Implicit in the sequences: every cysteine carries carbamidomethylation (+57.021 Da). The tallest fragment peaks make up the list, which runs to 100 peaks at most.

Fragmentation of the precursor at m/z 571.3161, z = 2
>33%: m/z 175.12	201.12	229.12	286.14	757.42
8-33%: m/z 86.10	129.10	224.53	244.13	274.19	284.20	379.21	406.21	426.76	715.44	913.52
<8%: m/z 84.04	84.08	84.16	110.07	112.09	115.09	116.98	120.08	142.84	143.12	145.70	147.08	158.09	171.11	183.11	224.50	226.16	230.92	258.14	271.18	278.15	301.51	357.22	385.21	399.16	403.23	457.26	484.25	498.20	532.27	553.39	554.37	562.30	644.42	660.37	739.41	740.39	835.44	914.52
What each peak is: y(1)+ = 175.12, y(2)+ = 274.19, y(3)+ = 403.23, y(4)+ = 532.27, y(5)+ = 660.37, y(6)+ = 757.42, y(6)++ = 379.21, y(8)++ = 457.26, b(2)+ = 229.12, b(3)+ = 286.14, b(4)+ = 385.21, y(1)-NH3+ = 158.09, y(6)-H2O+ = 739.41, a(2)+ = 201.12, a(3)+ = 258.14, a(4)+ = 357.22, internal-LG-CO = 143.12, internal-LG = 171.11, internal-PK = 226.16, immonium E-H2O = 84.04, immonium K-NH3 = 84.08, immonium L/I = 86.10, immonium R-NH3 = 112.09
Sequence: DLGVPKEEVR [99%]
Modifications: none
Calculated mass: 1140.6139 Da
Explained intensity: 66%
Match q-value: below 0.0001
Observed mass: 1140.618 Da
Stretches of unproven order: D1-L2

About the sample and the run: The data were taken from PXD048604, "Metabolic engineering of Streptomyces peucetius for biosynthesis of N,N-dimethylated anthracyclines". Sampled organism(s): Streptomyces peucetius subsp. caesius. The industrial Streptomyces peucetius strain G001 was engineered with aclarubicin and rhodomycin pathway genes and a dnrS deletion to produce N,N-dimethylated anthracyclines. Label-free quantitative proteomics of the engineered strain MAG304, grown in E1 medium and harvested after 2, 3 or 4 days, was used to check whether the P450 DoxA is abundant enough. Cleavage enzyme: trypsin. Instrument: Q Exactive HF (fragmentation by HCD).